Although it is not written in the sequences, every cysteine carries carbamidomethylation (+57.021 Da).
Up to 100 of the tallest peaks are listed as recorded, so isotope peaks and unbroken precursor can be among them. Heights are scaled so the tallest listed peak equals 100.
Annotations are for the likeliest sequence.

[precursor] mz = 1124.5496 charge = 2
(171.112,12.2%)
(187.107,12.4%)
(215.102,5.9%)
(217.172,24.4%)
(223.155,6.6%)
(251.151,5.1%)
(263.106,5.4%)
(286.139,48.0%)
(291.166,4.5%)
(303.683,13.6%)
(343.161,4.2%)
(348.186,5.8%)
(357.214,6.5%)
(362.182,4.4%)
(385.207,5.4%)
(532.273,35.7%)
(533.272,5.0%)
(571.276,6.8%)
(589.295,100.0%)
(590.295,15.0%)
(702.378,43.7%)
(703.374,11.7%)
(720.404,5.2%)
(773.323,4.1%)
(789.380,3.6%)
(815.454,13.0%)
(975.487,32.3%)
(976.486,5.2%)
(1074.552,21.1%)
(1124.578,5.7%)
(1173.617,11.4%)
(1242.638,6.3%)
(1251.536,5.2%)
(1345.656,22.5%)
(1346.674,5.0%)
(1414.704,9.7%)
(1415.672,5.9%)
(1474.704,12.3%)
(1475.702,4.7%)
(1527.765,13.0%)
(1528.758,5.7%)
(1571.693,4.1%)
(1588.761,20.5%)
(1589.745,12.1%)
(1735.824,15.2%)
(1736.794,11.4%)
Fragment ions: 171.112 b2+; 187.107 y2-NH3+; 215.102 int(DV); 286.139 b3+; 291.166 y3+; 343.161 int(DVQ); 348.186 y4+; 357.214 a4+; 385.207 b4+; 532.273 y6+; 533.272 y6+ M+1; 571.276 y7-H2O+; 589.295 y7+; 590.295 y7+ M+1; 702.378 y8+; 815.454 y9+; 975.487 y10+; 976.486 y10+ M+1; 1074.552 y11+; 1173.617 y12+; 1345.656 y14+; 1474.704 y15+; 1475.702 y15+ M+1; 1588.761 y16+; 1735.824 y17+
Putative peptide: GIDVQFNEGDVVCIIGPSGSGK
How sure: 99%
Modifications: only the fixed ones; Molecular formula: C96H154N26O34S; Calculated monoisotopic mass: 2247.0841 Da; Precursor mass error: +0.2 ppm; Intensity explained: 74%; Bond coverage: 16 of 21; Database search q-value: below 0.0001; Source protein: Amino acid ABC transporter ATP-binding protein (IGS65_004090, A0AAX1K593); Location: 23-44; Protein's organism: Streptococcus mutans; Neutral mass: 2247.085 Da

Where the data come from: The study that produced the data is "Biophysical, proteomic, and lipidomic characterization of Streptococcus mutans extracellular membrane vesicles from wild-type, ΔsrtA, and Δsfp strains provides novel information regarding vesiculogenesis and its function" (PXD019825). Source species: Streptococcus mutans serotype C. The sample: material: cytoplasmic membrane; medium: Terleckyj defined medium; genotype: wild type. The proteins underwent trypsin digestion. MS/MS acquired on Q Exactive HF.